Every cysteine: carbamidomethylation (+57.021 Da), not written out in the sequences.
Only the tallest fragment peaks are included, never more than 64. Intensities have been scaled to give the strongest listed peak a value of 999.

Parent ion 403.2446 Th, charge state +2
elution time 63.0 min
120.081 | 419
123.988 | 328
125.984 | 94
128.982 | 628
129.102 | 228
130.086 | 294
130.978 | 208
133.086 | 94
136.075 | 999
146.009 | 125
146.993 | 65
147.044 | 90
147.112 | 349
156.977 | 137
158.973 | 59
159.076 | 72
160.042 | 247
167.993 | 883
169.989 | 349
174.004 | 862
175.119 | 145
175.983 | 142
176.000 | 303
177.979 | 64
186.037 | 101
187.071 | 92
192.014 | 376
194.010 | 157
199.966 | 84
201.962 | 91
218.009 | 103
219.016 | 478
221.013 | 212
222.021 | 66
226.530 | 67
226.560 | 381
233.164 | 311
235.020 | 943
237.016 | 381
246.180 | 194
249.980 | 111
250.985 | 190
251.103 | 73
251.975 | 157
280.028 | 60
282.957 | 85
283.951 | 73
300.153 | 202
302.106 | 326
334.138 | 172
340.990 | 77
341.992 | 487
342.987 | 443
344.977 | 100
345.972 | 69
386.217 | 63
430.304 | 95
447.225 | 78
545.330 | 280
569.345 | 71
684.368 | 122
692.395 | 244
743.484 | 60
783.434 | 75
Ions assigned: imm. F at 120.081, y1 at 147.112, a2 at 233.164, y1-17 at 130.086, y5 at 545.330, y6 at 692.395, y1-18 at 129.102, y2 at 246.180, y4 at 430.304, b4 at 447.225
Peptide matches:
#1 LFDALVK, probability 0.99
Modifications: none
Monoisotopic mass: 804.4745 Da
Mass error: +0.1 ppm
Intensity explained: 17%
Bond coverage: 6 of 6
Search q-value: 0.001
Species: Fervidobacterium changbaicum
Precursor neutral mass: 804.475 Da

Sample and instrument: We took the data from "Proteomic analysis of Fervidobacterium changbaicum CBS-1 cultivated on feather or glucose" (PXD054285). The origin of the sample is Fervidobacterium changbaicum. Recorded for this sample: strain: CBS-1; genome: CP026721. The proteins were cleaved with trypsin. The instrument used was Orbitrap Exploris 480.